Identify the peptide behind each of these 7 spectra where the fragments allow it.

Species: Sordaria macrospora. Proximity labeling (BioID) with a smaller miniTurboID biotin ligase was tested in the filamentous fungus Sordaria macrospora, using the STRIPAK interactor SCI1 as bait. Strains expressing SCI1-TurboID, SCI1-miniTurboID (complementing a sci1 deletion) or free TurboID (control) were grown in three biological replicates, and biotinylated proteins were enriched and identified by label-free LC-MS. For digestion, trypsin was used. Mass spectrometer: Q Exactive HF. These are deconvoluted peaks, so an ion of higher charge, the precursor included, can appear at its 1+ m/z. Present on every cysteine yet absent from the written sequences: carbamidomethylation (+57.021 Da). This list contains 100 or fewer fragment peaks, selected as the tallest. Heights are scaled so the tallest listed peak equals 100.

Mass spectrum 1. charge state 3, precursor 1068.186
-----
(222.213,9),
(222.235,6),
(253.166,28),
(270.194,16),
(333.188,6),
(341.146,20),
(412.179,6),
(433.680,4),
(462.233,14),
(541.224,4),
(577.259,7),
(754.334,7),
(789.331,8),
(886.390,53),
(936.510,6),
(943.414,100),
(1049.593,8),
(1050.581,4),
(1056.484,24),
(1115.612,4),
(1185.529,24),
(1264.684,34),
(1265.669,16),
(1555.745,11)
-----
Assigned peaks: 253.166 (b2-NH3); 270.194 (b2); 333.188 (y3); 341.146 (int(PNE)); 462.233 (y4); 541.224 (int(PNEAE)); 577.259 (y5); 789.331 (y7); 886.390 (y8); 936.510 (b6); 943.414 (y9); 1049.593 (b7); 1056.484 (y10); 1185.529 (y11); 1264.684 (b10)
Best candidate: LRPNTK[Biotin]LSGAPNEAENVEIGPPDDESAR (prob. 40%); another sequence or form (prob. 60%)
Precursor neutral mass: 3201.536 Da

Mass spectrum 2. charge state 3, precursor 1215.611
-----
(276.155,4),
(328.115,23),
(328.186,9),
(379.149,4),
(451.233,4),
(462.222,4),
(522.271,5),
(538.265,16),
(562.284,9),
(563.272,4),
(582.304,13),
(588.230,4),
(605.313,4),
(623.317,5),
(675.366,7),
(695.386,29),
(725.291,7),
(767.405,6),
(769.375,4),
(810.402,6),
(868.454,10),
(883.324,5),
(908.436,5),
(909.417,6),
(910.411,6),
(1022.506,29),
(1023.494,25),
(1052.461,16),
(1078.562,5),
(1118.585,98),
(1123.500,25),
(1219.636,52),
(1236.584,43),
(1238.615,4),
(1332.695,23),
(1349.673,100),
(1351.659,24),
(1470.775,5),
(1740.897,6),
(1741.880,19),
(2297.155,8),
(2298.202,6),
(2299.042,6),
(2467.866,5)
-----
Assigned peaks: 328.115 (int(PDD)); 328.186 (b3); 451.233 (y3); 582.304 (int(PYHAL)); 588.230 (int(PDDPY)); 623.317 (int(PSSHLT)); 695.386 (int(PYHALL)); 725.291 (int(PDDPYH)); 908.436 (y7); 1052.461 (b9); 1118.585 (y9); 1123.500 (b10); 1219.636 (y10); 1236.584 (b11); 1332.695 (y11); 1349.673 (b12); 1740.897 (y15)
Best candidate: S[Formyl]LVPDDPYHALLPPPYTPSSHLTPLIQSEFER (prob. 15%); [Formyl]-SLVPDDPYHALLPPPYTPSSHLTPLIQSEFER (prob. 15%); another sequence or form (prob. 70%)
Too few site-determining ions to place the modification firmly.
Precursor neutral mass: 3643.811 Da

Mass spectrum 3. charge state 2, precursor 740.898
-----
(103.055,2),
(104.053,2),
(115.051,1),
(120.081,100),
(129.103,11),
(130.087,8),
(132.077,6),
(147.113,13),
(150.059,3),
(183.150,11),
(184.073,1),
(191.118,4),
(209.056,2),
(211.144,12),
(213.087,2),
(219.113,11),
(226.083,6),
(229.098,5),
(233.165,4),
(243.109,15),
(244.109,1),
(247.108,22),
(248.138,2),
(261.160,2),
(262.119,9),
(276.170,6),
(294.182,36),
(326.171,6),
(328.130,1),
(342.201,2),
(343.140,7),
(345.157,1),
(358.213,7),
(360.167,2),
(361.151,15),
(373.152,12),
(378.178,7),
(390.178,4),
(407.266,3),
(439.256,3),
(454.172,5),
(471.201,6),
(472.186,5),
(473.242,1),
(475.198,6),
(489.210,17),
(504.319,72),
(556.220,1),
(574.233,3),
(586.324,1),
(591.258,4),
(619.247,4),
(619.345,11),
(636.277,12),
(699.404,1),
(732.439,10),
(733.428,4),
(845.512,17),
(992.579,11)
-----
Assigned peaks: 120.081 (imm. F); 129.103 (y1-H2O); 130.087 (y1-NH3); 147.113 (y1); 183.150 (int(PI-CO)); 211.144 (int(PI)); 213.087 (int(DP)); 219.113 (a2); 229.098 (b2-H2O); 233.165 (int(FI-CO)); 243.109 (int(NQ)); 247.108 (b2); 261.160 (int(FI)); 262.119 (int(FN)); 276.170 (y2-H2O); 294.182 (y2); 326.171 (int(LDP)); 342.201 (int(ILD)); 343.140 (b3-H2O); 358.213 (int(PIF)); 361.151 (b3); 390.178 (int(FNQ)); 407.266 (y3); 439.256 (int(ILDP)); 471.201 (b4-H2O); 472.186 (b4-NH3); 473.242 (int(DPIF)); 489.210 (b4); 504.319 (y4); 619.247 (b5-NH3); 619.345 (y5); 636.277 (b5); 845.512 (y7); 992.579 (y8)
Best candidate: [Formyl]-AFNQFILDPIFK (prob. 80%); another sequence or form (prob. 20%)
Precursor neutral mass: 1479.781 Da

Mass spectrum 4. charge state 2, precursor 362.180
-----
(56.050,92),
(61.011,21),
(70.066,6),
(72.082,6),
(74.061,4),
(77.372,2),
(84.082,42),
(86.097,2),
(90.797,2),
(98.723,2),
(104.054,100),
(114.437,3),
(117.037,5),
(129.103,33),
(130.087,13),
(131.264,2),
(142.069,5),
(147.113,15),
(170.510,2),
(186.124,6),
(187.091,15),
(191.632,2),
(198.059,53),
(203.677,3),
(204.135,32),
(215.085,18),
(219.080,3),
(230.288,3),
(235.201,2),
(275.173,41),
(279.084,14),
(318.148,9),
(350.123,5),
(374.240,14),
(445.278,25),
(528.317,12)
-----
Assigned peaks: 72.082 (imm. V); 84.082 (imm. K-NH3); 104.054 (imm. M); 129.103 (y1-H2O); 130.087 (y1-NH3); 147.113 (y1); 186.124 (y2-H2O); 204.135 (y2); 215.085 (b2-CH4SO); 275.173 (y3); 279.084 (b2); 350.123 (b3); 374.240 (y4); 445.278 (y5)
Best candidate: M[Oxidation]MAVAGK (prob. 70%); MM[Oxidation]AVAGK (prob. 25%)
Too few site-determining ions to place the modification firmly.
Precursor neutral mass: 722.345 Da

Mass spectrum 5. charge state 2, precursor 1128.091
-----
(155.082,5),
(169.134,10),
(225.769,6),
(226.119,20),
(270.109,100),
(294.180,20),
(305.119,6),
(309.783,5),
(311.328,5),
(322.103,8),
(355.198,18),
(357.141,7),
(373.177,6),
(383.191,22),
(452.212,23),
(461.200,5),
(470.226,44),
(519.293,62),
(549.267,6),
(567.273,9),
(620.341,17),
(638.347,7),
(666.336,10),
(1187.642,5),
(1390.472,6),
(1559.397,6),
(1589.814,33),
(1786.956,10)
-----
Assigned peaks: 155.082 (b2); 226.119 (int(PQ)); 270.109 (b3); 294.180 (y2); 355.198 (a4); 383.191 (b4); 452.212 (b5-H2O); 461.200 (int(PYAE)); 470.226 (b5); 519.293 (y4); 549.267 (b6-H2O); 567.273 (b6); 620.341 (y5); 638.347 (a7); 666.336 (b7); 1589.814 (y13)
Best candidate: PGDLSPVPYAEPLWLTPQFK (prob. 90%)
Modified residues: none
Precursor neutral mass: 2254.167 Da
Residues whose order the peaks leave open: P1-G2, P8-L15, P17-Q18, F19-K20

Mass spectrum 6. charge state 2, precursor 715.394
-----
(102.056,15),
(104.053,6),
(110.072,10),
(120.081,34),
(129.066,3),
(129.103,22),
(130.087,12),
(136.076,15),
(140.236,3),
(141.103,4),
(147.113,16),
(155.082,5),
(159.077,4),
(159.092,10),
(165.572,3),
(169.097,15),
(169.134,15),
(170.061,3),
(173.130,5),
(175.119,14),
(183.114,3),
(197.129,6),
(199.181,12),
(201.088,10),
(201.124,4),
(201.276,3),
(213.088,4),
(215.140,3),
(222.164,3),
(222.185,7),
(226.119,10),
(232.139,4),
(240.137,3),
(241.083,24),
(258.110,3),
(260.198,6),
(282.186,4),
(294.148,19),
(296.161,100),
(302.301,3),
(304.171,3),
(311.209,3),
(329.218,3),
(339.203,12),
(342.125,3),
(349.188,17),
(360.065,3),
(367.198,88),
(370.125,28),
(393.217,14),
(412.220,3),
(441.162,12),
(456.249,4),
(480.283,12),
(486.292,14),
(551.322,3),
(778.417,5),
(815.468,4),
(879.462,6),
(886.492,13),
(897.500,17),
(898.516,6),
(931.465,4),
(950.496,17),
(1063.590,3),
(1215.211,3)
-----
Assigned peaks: 104.053 (imm. M); 129.103 (y1-H2O); 130.087 (y1-NH3); 141.103 (int(PA-CO)); 147.113 (y1); 155.082 (int(GP)); 159.077 (int(TG)); 169.097 (int(PA)); 197.129 (int(TI-H2O)); 215.140 (int(TI)); 226.119 (int(GPA)); 294.148 (y2); 296.161 (b3); 329.218 (y3-CH4SO); 339.203 (a4); 349.188 (b4-H2O); 367.198 (b4); 393.217 (y3); 480.283 (b5); 551.322 (b6); 778.417 (y7); 815.468 (y8-CH4SO); 879.462 (y8); 950.496 (y9); 1063.590 (y10)
Best candidate: [Formyl]-IGPALATGNTIVM[Oxidation]K (prob. 90%)
Modified residues: formylation on the N-terminus and oxidation on M13
Precursor neutral mass: 1428.773 Da
Residues whose order the peaks leave open: I1-P3, G8-I11

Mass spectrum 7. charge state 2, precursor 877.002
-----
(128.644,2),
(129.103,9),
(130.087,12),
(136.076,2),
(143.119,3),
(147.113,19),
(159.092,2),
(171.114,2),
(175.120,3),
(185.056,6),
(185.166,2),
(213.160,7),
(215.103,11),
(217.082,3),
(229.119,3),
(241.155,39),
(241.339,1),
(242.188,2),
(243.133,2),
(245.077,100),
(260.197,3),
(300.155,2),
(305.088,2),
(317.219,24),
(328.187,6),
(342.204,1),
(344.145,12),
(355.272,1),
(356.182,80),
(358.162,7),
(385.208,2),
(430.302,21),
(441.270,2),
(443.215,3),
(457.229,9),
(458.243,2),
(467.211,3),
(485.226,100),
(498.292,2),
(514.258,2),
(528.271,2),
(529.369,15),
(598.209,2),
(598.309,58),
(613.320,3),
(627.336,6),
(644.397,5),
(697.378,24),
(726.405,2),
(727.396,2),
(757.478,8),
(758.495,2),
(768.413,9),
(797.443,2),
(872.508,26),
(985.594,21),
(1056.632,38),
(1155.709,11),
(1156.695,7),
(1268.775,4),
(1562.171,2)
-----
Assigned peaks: 129.103 (y1-H2O); 130.087 (y1-NH3); 143.119 (int(VA-CO)); 147.113 (y1); 171.114 (int(VA)); 213.160 (a2); 215.103 (int(VD)); 217.082 (int(DE-CO)); 229.119 (int(LD)); 241.155 (b2); 242.188 (y2-H2O); 243.133 (int(EL)); 245.077 (int(DE)); 260.197 (y2); 300.155 (int(ALD)); 317.219 (y3); 328.187 (a3); 342.204 (int(ELV)); 344.145 (int(VDE)); 356.182 (b3); 358.162 (int(DEL)); 385.208 (int(DVLG)); 430.302 (y4); 441.270 (int(IDVL)); 443.215 (int(DIDV)); 457.229 (a4); 467.211 (b4-H2O); 485.226 (b4); 529.369 (y5); 598.309 (b5); 644.397 (y6); 697.378 (b6); 757.478 (y7); 768.413 (b7); 872.508 (y8); 985.594 (y9); 1056.632 (y10); 1155.709 (y11); 1268.775 (y12)
Best candidate: [Formyl]-LVDELVALDIDVLGIK (prob. 90%)
Modified residues: formylation on the N-terminus
Precursor neutral mass: 1751.989 Da
Residues whose order the peaks leave open: L1-V2